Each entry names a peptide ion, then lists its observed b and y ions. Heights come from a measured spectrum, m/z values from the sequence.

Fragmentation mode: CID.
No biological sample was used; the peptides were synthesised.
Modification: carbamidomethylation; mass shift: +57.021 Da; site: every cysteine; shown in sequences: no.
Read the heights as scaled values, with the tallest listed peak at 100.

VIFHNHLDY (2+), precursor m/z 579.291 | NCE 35
> 182.08/2% y1+
> 213.16/6% b2+
> 297.11/10% y2+
> 331.15/1% y5++
> 360.23/4% b3+
> 374.70/8% b6++
> 399.68/2% y6++
> 410.19/3% y3+
> 431.24/18% b7++
> 473.21/37% y7++
> 488.75/100% b8++
> 497.29/12% b4+
> 529.76/7% y8++
> 547.25/3% y4+
> 611.33/2% b5+
> 661.29/8% y5+
> 748.39/19% b6+
> 798.35/9% y6+
> 861.47/17% b7+
> 945.42/24% y7+
> 976.50/2% b8+
> 1058.51/1% y8+

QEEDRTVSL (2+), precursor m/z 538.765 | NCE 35
> 219.13/100% y2+
> 258.11/7% b2+
> 288.18/1% y5++
> 318.20/4% y3+
> 329.64/1% b5++
> 380.17/1% b6++
> 387.15/3% b3+
> 410.21/3% y7++
> 419.25/2% y4+
> 429.70/14% b7++
> 473.22/31% b8++
> 474.74/2% y8++
> 502.18/2% b4+
> 575.35/6% y5+
> 658.28/2% b5+
> 690.38/9% y6+
> 759.33/3% b6+
> 819.42/16% y7+
> 858.40/50% b7+
> 945.43/2% b8+
> 948.46/1% y8+

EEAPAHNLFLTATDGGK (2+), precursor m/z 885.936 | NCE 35
> 261.16/9% y3+
> 330.13/2% b3+
> 376.18/4% y4+
> 381.70/1% y8++
> 427.18/1% b4+
> 431.71/1% b8++
> 455.24/1% y9++
> 477.23/8% y5+
> 498.22/2% b5+
> 505.24/1% b9++
> 548.27/13% y6+
> 561.78/1% b10++
> 612.31/2% b11++
> 635.28/11% b6+
> 637.33/18% y12++
> 649.32/21% y7+
> 672.85/6% y13++
> 698.35/4% b13++
> 721.38/100% y14++
> 749.32/8% b7+
> 756.89/95% y15++
> 762.40/21% y8+
> 784.37/1% b15++
> 812.88/3% b16++
> 821.42/15% y16++
> 862.41/13% b8+
> 909.47/27% y9+
> 1009.47/10% b9+
> 1022.55/27% y10+
> 1122.56/14% b10+
> 1136.59/34% y11+
> 1223.61/6% b11+
> 1273.65/12% y12+
> 1294.64/5% b12+
> 1344.69/5% y13+
> 1395.69/5% b13+
> 1441.74/9% y14+
> 1510.72/13% b14+
> 1512.78/1% y15+
> 1567.74/2% b15+
> 1624.76/4% b16+

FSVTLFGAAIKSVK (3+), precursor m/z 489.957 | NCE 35
> 147.11/1% y1+
> 167.11/1% y3++
> 231.16/1% y4++
> 235.11/9% b2+
> 246.18/1% y2+
> 287.70/1% y5++
> 323.22/1% y6++
> 333.21/1% y3+
> 334.18/1% b3+
> 358.74/1% y7++
> 387.25/3% y8++
> 435.22/2% b4+
> 460.78/8% y9++
> 461.31/5% y4+
> 517.32/11% y10++
> 548.31/1% b5+
> 567.85/30% y11++
> 568.33/21% b11++
> 574.39/1% y5+
> 617.38/100% y12++
> 645.43/1% y6+
> 660.90/34% y13++
> 661.38/34% b13++
> 695.38/1% b6+
> 716.47/1% y7+
> 752.40/1% b7+
> 773.49/1% y8+
> 823.43/1% b8+
> 894.47/1% b9+
> 920.56/1% y9+
> 1007.56/1% b10+
> 1033.64/1% y10+
> 1134.69/1% y11+
> 1135.65/1% b11+
> 1222.68/1% b12+

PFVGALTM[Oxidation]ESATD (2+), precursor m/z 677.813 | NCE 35
> 235.09/17% y2+
> 245.13/6% b2+
> 306.13/4% y3+
> 344.20/15% b3+
> 393.16/5% y4+
> 401.22/4% b4+
> 472.26/26% b5+
> 522.20/17% y5+
> 585.34/99% b6+
> 669.24/100% y6+
> 686.39/9% b7+
> 770.29/84% y7+
> 833.42/27% b8+
> 883.37/27% y8+
> 954.41/3% y9+
> 962.47/19% b9+
> 1011.43/21% y10+
> 1049.50/16% b10+
> 1110.50/1% y11+
> 1120.53/65% b11+
> 1221.58/1% b12+
> 1257.57/1% y12+

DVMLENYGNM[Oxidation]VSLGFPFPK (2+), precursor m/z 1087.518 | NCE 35
> 346.14/3% b3+
> 391.23/5% y3+
> 459.23/9% b4+
> 488.29/64% y4+
> 496.28/1% y9++
> 569.80/2% y10++
> 588.27/8% b5+
> 635.36/24% y5+
> 655.33/1% y12++
> 692.38/81% y6+
> 702.31/4% b6+
> 736.87/5% y13++
> 793.89/8% y14++
> 805.46/30% y7+
> 858.41/6% y15++
> 865.38/37% b7+
> 892.49/72% y8+
> 914.95/25% y16++
> 922.40/10% b8+
> 980.47/28% y17++
> 991.56/25% y9+
> 1030.01/9% y18++
> 1036.44/9% b9+
> 1138.60/18% y10+
> 1183.48/17% b10+
> 1252.64/19% y11+
> 1282.54/30% b11+
> 1309.66/100% y12+
> 1369.58/14% b12+
> 1472.72/34% y13+
> 1482.66/39% b13+
> 1539.68/21% b14+
> 1586.77/39% y14+
> 1686.75/63% b15+
> 1715.81/15% y15+
> 1783.80/3% b16+
> 1828.89/1% y16+
> 1930.87/26% b17+

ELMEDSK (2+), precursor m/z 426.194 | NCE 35
> 147.11/11% y1+
> 234.14/27% y2+
> 243.13/5% b2+
> 305.13/40% y5++
> 349.17/74% y3+
> 361.67/6% y6++
> 374.17/5% b3+
> 478.21/100% y4+
> 503.22/6% b4+
> 609.25/34% y5+
> 618.24/14% b5+
> 705.28/8% b6+
> 722.34/3% y6+

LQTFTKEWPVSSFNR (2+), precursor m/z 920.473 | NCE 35
> 289.16/1% y2+
> 343.20/3% b3+
> 436.23/3% y3+
> 490.27/3% b4+
> 523.26/8% y4+
> 561.27/2% y9++
> 566.30/1% b9++
> 591.31/4% b5+
> 610.29/13% y5+
> 625.32/4% y10++
> 659.35/2% b11++
> 675.84/8% y11++
> 709.36/4% y6+
> 719.41/7% b6+
> 749.38/8% y12++
> 776.40/3% b13++
> 799.90/41% y13++
> 806.42/100% y7+
> 833.42/3% b14++
> 848.45/26% b7+
> 863.93/8% y14++
> 992.49/82% y8+
> 1034.53/31% b8+
> 1121.54/64% y9+
> 1131.58/4% b9+
> 1230.65/8% b10+
> 1249.63/28% y10+
> 1317.68/4% b11+
> 1350.68/21% y11+
> 1404.72/1% b12+
> 1497.75/6% y12+
> 1551.78/1% b13+
> 1598.80/7% y13+
> 1665.83/3% b14+
> 1726.85/1% y14+